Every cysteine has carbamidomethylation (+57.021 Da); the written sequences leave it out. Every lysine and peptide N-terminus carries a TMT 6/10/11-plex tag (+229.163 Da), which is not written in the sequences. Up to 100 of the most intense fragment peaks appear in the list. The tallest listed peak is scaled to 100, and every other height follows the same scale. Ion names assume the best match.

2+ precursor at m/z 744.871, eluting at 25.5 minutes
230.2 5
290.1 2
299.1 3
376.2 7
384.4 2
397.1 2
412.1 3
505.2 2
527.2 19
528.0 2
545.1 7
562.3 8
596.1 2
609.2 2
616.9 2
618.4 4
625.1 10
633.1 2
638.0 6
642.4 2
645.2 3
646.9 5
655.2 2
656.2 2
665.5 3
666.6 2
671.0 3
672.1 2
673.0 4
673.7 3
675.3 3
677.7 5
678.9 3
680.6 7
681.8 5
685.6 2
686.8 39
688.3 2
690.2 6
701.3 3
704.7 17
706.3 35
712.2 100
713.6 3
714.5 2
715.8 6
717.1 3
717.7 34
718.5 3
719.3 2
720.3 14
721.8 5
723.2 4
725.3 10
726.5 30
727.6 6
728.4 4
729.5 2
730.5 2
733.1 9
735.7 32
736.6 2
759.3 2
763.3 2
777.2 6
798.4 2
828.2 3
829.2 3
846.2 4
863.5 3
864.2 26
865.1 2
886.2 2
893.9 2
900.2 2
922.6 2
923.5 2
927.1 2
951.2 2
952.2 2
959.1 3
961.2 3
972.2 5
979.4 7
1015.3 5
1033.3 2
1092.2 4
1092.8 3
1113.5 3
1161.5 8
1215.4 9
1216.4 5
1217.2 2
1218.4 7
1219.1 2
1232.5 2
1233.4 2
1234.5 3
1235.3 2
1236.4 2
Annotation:
* 376.2 = y1 +K
* 505.2 = y2 +E
* 562.3 = y3 +G
* 633.1 = y4 +A
* 690.2 = y5 +G
* 777.2 = y6 +S
* 864.2 = y7 +S
* 979.4 = y8 +D
* 397.1 = b1 +S[Phospho]
* 625.1 = b3 +LD
* 712.2 = b4 +S
* 412.1 = b2-H3PO4
* 527.2 = b3-H3PO4
* 701.3 = b5-H3PO4
* 1015.3 = b9-H3PO4
* 735.7 = precursor-H2O 2+
* 528.0 = b3-H3PO4 isotope
* 865.1 = y7 isotope
Assignment: S[Phospho]LDSSGAGEK [almost certain]
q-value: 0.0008; From protein: Bcl-2-like protein 13 (Bcl2l13, P59017); Location: 285-294; Species: Mus musculus; Residues whose order the peaks leave open: none

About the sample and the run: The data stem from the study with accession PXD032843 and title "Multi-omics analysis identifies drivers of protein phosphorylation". In terms of species, the sample is from Mus musculus. Conditions of this sample: strain: Collaborative Cross strains (mixed in multiplex); material: liver; treatment: fasted 6 hours; extract: Fe-NTA phosphopeptide enrichment; multiplexed samples: male and female mice of 58 Collaborative Cross strains plus pooled reference. Protease used: trypsin. Fragmentation = CID. Expect fragment mass errors of up to 0.5 m/z.